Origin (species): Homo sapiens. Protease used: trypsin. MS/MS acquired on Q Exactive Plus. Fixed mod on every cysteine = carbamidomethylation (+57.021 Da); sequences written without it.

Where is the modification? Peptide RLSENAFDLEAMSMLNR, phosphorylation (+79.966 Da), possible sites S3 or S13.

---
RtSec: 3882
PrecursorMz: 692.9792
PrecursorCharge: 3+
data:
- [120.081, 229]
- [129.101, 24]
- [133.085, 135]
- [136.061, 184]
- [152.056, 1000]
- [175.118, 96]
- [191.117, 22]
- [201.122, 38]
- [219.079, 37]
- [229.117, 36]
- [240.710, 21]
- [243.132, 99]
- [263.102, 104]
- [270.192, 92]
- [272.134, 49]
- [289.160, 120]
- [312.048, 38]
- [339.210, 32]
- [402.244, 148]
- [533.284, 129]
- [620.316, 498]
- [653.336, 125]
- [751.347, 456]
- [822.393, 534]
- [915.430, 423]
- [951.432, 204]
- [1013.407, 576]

For y5 at 620.316, y6 at 751.347 and y7 at 822.393, S3 gives a match and placement on S13 gives none. The modification is assigned to S3: RLS[+79.9663]ENAFDLEAMSMLNR.

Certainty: 0.99
Peak labels: 175.118 y1 | 289.160 y2 | 402.244 y3 | 533.284 y4 | 620.316 y5 | 751.347 y6 | 822.393 y7 | 951.432 y8 | 270.192 b2 | 1013.407 b8 | 272.134 y2-NH3 | 339.210 b3-H3PO4 | 653.336 b6-H3PO4 | 915.430 b8-H3PO4 | 201.122 internal DL-CO | 219.079 internal MS | 229.117 internal DL | 243.132 internal LE | 263.102 internal FD | 120.081 imm(F)